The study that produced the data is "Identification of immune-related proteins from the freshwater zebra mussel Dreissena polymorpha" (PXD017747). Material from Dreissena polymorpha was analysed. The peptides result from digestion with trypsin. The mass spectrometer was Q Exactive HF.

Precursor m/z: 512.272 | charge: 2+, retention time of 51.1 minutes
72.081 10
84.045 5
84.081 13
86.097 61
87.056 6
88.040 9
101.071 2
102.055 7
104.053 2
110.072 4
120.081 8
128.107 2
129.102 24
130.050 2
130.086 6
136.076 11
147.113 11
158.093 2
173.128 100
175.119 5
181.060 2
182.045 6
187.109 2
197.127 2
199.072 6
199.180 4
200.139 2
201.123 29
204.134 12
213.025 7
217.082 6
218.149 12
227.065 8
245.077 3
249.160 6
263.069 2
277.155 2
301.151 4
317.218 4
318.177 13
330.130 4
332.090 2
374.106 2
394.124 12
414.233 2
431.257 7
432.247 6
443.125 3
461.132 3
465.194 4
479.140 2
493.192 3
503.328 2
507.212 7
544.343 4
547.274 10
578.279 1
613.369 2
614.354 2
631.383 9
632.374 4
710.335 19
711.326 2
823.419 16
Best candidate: SLLYDDVAK (near certain, 99%)
Modified residues: none | Formula: C46H74N10O16 | Cleavages seen: 7 of 8 | Taxon: Dreissena polymorpha | Neutral mass: 1022.529 Da | Residues whose order the peaks leave open: S1-L2
Matched peaks:
72.081 10 Imm-V
84.045 5 none
84.081 13 Imm-K-17
86.097 61 Imm-L/I
87.056 6 none
88.040 9 Imm-D
101.071 2 none
102.055 7 none
104.053 2 none
110.072 4 none
120.081 8 none
128.107 2 none
129.102 24 y1-18
130.050 2 none
130.086 6 y1-17
136.076 11 Imm-Y
147.113 11 y1
158.093 2 none
173.128 100 a2
175.119 5 none
181.060 2 none
182.045 6 none
187.109 2 none
197.127 2 none
199.072 6 none
199.180 4 none
200.139 2 y2-18
201.123 29 b2
204.134 12 none
213.025 7 none
217.082 6 none
218.149 12 y2
227.065 8 none
245.077 3 none
249.160 6 int LY-28
263.069 2 none
277.155 2 int LY
301.151 4 none
317.218 4 y3
318.177 13 none
330.130 4 int DDV
332.090 2 none
374.106 2 none
394.124 12 int YDD
414.233 2 y4-18
431.257 7 none
432.247 6 y4
443.125 3 none
461.132 3 none
465.194 4 none
479.140 2 none
493.192 3 int YDDV
503.328 2 none
507.212 7 int LYDD
544.343 4 none
547.274 10 y5
578.279 1 none
613.369 2 none
614.354 2 none
631.383 9 none
632.374 4 none
710.335 19 y6
711.326 2 none
823.419 16 y7